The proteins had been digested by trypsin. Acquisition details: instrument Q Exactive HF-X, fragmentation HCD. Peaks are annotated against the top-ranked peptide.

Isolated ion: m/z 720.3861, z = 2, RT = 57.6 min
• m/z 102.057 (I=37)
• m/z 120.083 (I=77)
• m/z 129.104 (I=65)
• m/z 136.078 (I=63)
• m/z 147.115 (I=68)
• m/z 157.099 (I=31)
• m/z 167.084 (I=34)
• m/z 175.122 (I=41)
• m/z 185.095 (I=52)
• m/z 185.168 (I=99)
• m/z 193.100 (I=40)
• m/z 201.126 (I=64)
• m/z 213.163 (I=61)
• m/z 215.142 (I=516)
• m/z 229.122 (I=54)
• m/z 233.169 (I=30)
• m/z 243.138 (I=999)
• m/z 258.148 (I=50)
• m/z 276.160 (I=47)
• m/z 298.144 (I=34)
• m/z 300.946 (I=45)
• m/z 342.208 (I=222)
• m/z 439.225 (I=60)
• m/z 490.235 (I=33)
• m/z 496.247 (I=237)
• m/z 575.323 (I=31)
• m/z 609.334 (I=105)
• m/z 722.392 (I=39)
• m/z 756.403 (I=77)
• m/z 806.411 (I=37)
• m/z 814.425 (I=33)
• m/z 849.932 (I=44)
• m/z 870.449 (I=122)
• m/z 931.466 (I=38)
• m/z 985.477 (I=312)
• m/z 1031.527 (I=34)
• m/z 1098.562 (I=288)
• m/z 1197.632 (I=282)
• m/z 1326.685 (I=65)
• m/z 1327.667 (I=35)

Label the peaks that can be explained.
{"y1": 147.115, "y2": 276.160, "y3": 439.225, "y4": 496.247, "y5": 609.334, "y6": 756.403, "y7": 870.449, "y8": 985.477, "y9": 1098.562, "y10": 1197.632, "y11": 1326.685, "b2": 243.138, "b3": 342.208, "y1-H2O": 129.104, "y2-H2O": 258.148, "a2": 215.142, "int. VL-CO": 185.168, "int. EV-CO": 201.126, "int. VL": 213.163, "int. EV": 229.122, "int. LDNF": 490.235, "Imm-E": 102.057, "Imm-F": 120.083, "Imm-Y": 136.078}

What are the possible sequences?
IEVLDNFLGYEK, probability 0.99

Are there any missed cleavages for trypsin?
None.

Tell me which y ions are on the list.
y1, y2, y3, y4, y5, y6, y7, y8, y9, y10 and y11.

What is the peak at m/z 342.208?
m/z 342.208, ion b3, the first 3 residues (IEV), charge 1+.

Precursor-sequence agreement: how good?
The m/z should be 720.3745 in theory, so the error is +16.1 ppm.